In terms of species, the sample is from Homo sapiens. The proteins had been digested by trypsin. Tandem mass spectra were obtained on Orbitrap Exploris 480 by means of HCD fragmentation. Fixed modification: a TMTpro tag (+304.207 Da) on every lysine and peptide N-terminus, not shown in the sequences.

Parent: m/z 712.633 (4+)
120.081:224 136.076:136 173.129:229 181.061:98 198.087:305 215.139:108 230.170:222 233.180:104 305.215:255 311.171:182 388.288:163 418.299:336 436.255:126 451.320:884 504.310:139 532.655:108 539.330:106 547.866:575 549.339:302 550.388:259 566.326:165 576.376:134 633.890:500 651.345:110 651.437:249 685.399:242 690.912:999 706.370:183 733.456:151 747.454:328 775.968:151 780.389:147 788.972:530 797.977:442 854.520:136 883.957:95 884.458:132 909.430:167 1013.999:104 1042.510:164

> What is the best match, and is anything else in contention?
1. MSQEEVNVFRLEMEGITVK (99%)

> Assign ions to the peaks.
120.081: F immonium, 305.215: cleaved tag, 436.255: b1, 451.320: y1, 550.388: y2, 651.345: b3, 651.437: y3, 780.389: b4, 883.957: b12 2+, 884.458: b12 2+ isotope, 909.430: b5, 1013.999: b14 2+, 1042.510: b15 2+

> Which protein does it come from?
Probable ATP-dependent RNA helicase DDX46 (DDX46, Q7L014), residues 345 to 363.

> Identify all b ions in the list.
b1, b3, b4, b5, b12, b14 and b15.

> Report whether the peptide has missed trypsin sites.
1, located after R10.